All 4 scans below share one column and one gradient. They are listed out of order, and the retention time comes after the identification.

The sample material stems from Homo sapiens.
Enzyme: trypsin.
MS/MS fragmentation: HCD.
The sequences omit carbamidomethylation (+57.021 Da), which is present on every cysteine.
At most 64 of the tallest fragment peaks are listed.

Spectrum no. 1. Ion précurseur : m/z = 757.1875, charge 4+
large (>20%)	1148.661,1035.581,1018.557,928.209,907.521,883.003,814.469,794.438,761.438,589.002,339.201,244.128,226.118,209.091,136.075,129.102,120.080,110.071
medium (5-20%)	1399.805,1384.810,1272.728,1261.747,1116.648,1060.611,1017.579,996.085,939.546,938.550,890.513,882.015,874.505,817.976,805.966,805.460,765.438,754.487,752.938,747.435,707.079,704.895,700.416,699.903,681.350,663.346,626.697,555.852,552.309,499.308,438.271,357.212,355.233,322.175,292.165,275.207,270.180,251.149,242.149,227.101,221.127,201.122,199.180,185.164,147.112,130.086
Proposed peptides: {"DKLSGIRKVITESTVHLIQLLENYKK": "99%"}
Annotation: H immonium (110.071), y1-H2O (129.102), y1-NH3 (130.086), Y immonium (136.075), y1 (147.112), int. LS (201.122), b2-H2O (226.118), b2-NH3 (227.101), int. IQ (242.149), b2 (244.128), int. HL (251.149), y2 (275.207), int. YK (292.165), b3-H2O (339.201), int. LIQ (355.233), b3 (357.212), y3 (438.271), b9^2 (499.308), y4 (552.309), b10^2 (555.852), b16^3 (589.002), b17^3 (626.697), y5-H2O (663.346), y5 (681.350), y11^2 (699.903), b19^3 (707.079), p-NH3^4 (752.938), y6 (794.438), b15-H2O^2 (805.460), b15-NH3^2 (805.966), b15^2 (814.469), b16^2 (883.003), y23^3 (890.513), y7 (907.521), y24^3 (928.209), b17^2 (939.546), b18^2 (996.085), y8-H2O (1017.579), y8-NH3 (1018.557), y8 (1035.581), b20^2 (1116.648), y9 (1148.661), y10 (1261.747)
Eluted at 58.9 min

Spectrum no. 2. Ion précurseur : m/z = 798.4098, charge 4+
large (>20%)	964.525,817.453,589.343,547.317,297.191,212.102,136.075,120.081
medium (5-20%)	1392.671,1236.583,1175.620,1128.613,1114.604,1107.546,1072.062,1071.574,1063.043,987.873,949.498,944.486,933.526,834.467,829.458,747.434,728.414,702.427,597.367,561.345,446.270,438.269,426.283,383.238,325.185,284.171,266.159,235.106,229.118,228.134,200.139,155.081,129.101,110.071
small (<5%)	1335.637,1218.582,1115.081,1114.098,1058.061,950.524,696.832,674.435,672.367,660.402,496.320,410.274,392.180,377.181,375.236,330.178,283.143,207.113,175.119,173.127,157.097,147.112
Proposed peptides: {"RLGVYIDFPGGILSFYGVEYDTMTLVHK": "99%"}
Annotation: H immonium (110.071), F immonium (120.081), y1-H2O (129.101), Y immonium (136.075), y1 (147.112), int. PG (155.081), int. GV (157.097), int. SF-CO (207.113), int. PGG (212.102), int. GGI (228.134), int. ID (229.118), int. SF (235.106), y2-H2O (266.159), y2 (284.171), int. PGGI (325.185), y3 (383.238), int. YID (392.180), b4 (426.283), int. PGGIL (438.269), y4 (496.320), a5 (561.345), b5 (589.343), y5 (597.367), a6 (674.435), y12^2 (696.832), b6 (702.427), y6 (728.414), b7 (817.453), y7 (829.458), y8 (944.486), b8 (964.525), y9 (1107.546), b20-H2O^2 (1115.081), b11 (1175.620), y10-H2O (1218.582), y10 (1236.583), y11 (1335.637), y12 (1392.671)
Eluted at 59.7 min

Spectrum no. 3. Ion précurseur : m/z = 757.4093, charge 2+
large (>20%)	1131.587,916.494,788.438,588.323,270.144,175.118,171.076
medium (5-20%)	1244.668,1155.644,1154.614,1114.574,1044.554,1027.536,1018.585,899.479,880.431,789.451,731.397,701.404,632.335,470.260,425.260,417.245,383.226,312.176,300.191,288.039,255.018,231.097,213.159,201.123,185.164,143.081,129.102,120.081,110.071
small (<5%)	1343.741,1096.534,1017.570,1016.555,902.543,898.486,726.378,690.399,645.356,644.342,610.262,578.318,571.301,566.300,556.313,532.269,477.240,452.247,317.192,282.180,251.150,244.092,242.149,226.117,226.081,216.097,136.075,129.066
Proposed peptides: {"[Acetyl]-QVLSQQSLYLHR": "99%"}
Annotation: H immonium (110.071), Y immonium (136.075), a1 (143.081), b1 (171.076), y1 (175.118), int. VL-CO (185.164), int. LS (201.123), int. VL (213.159), int. SQ (216.097), a2 (242.149), int. LH (251.150), b2 (270.144), int. VLS-H2O (282.180), int. VLS (300.191), y2 (312.176), b3 (383.226), y3 (425.260), b4-H2O (452.247), b4 (470.260), y9^2 (566.300), y4-NH3 (571.301), y4 (588.323), y5 (701.404), b6 (726.378), y6 (788.438), y7-H2O (898.486), y7 (916.494), y8-NH3 (1027.536), y8 (1044.554), y9 (1131.587), y10 (1244.668), y11 (1343.741)
Eluted at 41.8 min

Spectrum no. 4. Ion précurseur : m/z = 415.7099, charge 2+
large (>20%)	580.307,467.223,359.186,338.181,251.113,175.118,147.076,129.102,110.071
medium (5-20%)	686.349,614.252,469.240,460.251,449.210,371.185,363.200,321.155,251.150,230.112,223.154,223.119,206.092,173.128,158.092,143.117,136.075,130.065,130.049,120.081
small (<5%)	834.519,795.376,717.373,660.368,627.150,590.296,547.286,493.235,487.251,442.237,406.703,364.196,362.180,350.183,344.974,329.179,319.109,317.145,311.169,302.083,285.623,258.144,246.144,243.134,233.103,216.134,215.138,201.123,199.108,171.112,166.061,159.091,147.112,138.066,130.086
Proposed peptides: {"[Acetyl]-AHLEYR": "99%"}
Annotation: H immonium (110.071), Y immonium (136.075), y1-NH3 (158.092), y1 (175.118), int. LE-CO (215.138), a2 (223.119), int. HL-CO (223.154), b2-H2O (233.103), int. LE (243.134), b2 (251.113), int. HL (251.150), y2-NH3 (321.155), y2 (338.181), y5-H2O^2 (350.183), y5^2 (359.186), b3 (364.196), p-H2O^2 (406.703), y3-H2O (449.210), y3 (467.223), b4 (493.235), y4 (580.307)
Eluted at 30.4 min